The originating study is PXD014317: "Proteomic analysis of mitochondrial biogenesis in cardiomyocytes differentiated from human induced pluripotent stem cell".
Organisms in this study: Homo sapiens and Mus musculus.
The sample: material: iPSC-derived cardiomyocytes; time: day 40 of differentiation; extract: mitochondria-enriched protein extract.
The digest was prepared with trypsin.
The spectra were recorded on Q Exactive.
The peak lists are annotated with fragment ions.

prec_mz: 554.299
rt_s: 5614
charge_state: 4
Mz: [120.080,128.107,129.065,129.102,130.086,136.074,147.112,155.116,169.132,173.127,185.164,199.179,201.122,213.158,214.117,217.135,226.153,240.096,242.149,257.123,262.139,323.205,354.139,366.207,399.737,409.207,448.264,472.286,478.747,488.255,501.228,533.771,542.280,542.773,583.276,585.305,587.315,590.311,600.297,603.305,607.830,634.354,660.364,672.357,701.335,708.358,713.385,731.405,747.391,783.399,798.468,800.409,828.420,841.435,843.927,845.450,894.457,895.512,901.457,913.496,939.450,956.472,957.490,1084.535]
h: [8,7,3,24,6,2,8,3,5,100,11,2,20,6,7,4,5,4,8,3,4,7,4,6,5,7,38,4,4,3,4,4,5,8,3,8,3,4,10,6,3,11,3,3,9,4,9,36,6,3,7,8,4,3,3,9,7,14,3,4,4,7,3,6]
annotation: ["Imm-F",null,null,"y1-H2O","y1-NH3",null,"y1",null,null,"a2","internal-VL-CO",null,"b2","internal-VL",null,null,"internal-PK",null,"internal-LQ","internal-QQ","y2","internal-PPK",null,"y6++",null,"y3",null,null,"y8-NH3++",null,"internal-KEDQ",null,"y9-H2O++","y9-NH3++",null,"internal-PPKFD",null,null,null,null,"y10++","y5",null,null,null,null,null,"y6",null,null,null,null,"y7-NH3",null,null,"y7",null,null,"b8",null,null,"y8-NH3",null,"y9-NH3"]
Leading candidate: TVTVKEDQVLQQNPPKFDK (prob. 99%)
Theoretical neutral mass: 2213.1692 Da
Share of listed intensity explained: 61%
Bond coverage: 9 of 18
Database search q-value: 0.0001
Protein match: Myosin-6 (MYH6, P13533)
Residues whose order the peaks leave open: T1-V2, T3-Q8, L10-Q12, P15-K16